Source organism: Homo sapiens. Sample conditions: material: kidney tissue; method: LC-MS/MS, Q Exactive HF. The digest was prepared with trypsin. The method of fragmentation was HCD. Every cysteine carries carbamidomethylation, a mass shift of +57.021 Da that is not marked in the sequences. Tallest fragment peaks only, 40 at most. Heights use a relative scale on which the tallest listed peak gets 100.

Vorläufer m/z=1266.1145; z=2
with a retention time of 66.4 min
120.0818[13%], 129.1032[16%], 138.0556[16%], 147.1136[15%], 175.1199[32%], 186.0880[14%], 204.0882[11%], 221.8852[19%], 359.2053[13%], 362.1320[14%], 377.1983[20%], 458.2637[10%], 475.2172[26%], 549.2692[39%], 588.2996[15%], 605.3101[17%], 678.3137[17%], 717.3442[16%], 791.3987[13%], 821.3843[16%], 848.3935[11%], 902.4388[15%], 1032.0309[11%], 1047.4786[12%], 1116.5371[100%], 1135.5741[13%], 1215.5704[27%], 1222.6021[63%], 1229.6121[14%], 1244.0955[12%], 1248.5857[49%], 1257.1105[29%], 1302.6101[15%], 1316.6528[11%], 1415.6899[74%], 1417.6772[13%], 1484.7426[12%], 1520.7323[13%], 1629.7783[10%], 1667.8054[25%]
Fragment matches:
175.1199  y1 +R
377.1983  y3 +AM
605.3101  y5 +VE
821.3843  y7 +SE
1047.4786  y9 +PE
1215.5704  y11 +PA
1302.6101  y12 +S
1415.6899  y13 +L
1629.7783  y15 +VD
902.4388  b7
1116.5371  b9 +VD
1229.6121  b10 +L
1316.6528  b11 +S
1484.7426  b13 +PA
791.3987  b14++ +P
1257.1105  precursor-H2O++
Likeliest peptide: WSTLREEVDLSPAPESEVEAMR
Certainty: high, 90%
Modified residues: none
Protein: Protein AAR2 homolog (AAR2, Q9Y312)
Protein positions: 91-112